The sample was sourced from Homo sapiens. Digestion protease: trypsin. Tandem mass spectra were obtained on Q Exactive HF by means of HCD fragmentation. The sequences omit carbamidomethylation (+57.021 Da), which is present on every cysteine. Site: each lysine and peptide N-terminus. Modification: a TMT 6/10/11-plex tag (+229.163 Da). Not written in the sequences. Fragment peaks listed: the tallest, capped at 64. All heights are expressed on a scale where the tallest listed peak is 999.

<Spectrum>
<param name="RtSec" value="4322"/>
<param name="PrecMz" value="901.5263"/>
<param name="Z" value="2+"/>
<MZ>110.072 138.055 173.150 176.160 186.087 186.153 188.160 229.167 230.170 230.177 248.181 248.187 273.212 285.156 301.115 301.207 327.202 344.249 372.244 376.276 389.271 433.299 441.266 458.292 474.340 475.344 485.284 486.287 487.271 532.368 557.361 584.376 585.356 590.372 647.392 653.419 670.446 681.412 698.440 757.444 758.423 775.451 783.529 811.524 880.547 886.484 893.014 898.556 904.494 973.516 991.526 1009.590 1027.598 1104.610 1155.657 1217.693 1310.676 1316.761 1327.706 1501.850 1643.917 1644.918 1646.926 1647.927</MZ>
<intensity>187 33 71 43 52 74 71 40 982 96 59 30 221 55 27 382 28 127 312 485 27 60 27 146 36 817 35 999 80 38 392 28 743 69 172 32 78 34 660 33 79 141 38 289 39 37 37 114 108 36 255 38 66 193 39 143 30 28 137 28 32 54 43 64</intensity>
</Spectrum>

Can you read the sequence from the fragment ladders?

The uncharged mass of the precursor at m/z 901.5263 (2+) is 1801.038 Da.

y series, read from the C-terminus, starting from water plus a proton (19.018):
y1 376.276: +357.258 = K(+229.16)
y2 475.344: +99.068 = V
y3 590.372: +115.028 = D
y4 647.392: +57.020 = G
y5 775.451: +128.059 = Q
y6 904.494: +129.043 = E
y7 991.526: +87.032 = S
y8 1104.610: +113.084 = L/I
y9 1217.693: +113.083 = L/I
y10 1316.761: +99.068 = V
y12 1501.850: +185.089 = a gap consistent with A + N, or G + Q
From the last y ion to the intact peptide (MH+): 300.20 = A with the terminal +229.16

Take a proton (1.007) as the start and read the b series from the N-terminus:
b1 301.207: +300.200 = A with the terminal +229.16
b2 372.244: +71.037 = A
b3 486.287: +114.043 = N
b4 585.356: +99.069 = V
b5 698.440: +113.084 = L/I
b6 811.524: +113.084 = L/I
b7 898.556: +87.032 = S
b8 1027.598: +129.042 = E
b9 1155.657: +128.059 = Q
b11 1327.706: +172.049 = a gap consistent with D + G
MH+ - H2O - last b ion: 456.33 = a gap consistent with K(+229.16) + V

The peptide comes out as AANVLLSEQGDVK, calculated mass 1801.035 Da. Note that the steps do not separate L from I.

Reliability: 99%
Ion assignments:
- y1 +K, 376.28
- y2 +V, 475.34
- y3 +D, 590.37
- y4 +G, 647.39
- y5 +Q, 775.45
- y6 +E, 904.49
- y7 +S, 991.53
- y8 +L, 1104.61
- y9 +L, 1217.69
- y10 +V, 1316.76
- y12 +AN, 1501.85
- b1 +A, 301.21
- b2 +A, 372.24
- b3 +N, 486.29
- b4 +V, 585.36
- b5 +L, 698.44
- b6 +L, 811.52
- b7 +S, 898.56
- b8 +E, 1027.60
- b9 +Q, 1155.66
- b11 +GD, 1327.71
- y5-18, 757.44
- y5-17, 758.42
- y6-18, 886.48
- y7-18, 973.52
- b5-17, 681.41
- b7-18, 880.55
- b8-18, 1009.59
- b11-17, 1310.68
- a1, 273.21
- a2, 344.25
- a3, 458.29
- a4, 557.36
- a5, 670.45
- a6, 783.53
- parent-17^2, 893.01
- int AN, 186.09
- int ANV, 285.16
- int QGD, 301.12
- int NVL, 327.20
- intact tag, 230.17